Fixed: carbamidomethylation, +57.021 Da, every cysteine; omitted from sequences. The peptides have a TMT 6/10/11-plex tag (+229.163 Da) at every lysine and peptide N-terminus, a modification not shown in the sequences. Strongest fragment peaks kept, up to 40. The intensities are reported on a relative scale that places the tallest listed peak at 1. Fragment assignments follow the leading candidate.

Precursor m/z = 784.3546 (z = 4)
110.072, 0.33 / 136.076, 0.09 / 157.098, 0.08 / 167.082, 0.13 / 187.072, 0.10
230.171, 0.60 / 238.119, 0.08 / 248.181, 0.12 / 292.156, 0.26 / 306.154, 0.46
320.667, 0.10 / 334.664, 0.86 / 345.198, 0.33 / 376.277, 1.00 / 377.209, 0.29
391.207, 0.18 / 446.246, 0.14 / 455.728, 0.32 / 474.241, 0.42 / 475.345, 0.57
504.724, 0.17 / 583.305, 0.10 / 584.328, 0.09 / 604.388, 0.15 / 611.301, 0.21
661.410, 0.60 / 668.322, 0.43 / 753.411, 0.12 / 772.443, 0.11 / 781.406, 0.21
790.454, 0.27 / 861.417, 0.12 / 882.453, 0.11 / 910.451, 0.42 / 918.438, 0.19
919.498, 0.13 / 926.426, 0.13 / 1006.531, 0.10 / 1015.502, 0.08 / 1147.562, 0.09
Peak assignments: 110.072 = Imm-H | 187.072 = int(EG) | 230.171 = whole tag | 306.154 = b3++ | 334.664 = b4++ | 345.198 = b1 | 376.277 = y1 | 391.207 = b5++ | 446.246 = a2 | 455.728 = b6++ | 474.241 = b2 | 475.345 = y2 | 583.305 = a3 | 604.388 = y3 | 611.301 = b3 | 661.410 = y4 | 668.322 = b4 | 753.411 = a5 | 772.443 = y5-H2O | 781.406 = b5 | 790.454 = y5 | 882.453 = a6 | 910.451 = b6 | 919.498 = y6 | 1006.531 = y7 | 1147.562 = b9-H3PO4
Likeliest peptide: DEHGLEPAS[Phospho]PRHS[Phospho]DNPSEEGEVK
How sure: moderate
Lower-ranked matches: DEHGLEPAS[Phospho]PRHSDNPS[Phospho]EEGEVK - very low; DEHGLEPASPRHS[Phospho]DNPS[Phospho]EEGEVK - very low
The peaks do not settle the modification site.
Protein: Chromodomain-helicase-DNA-binding protein 2 (Chd2, E9PZM4)
Position in protein: 1357-1379

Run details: Sample species: Mus musculus.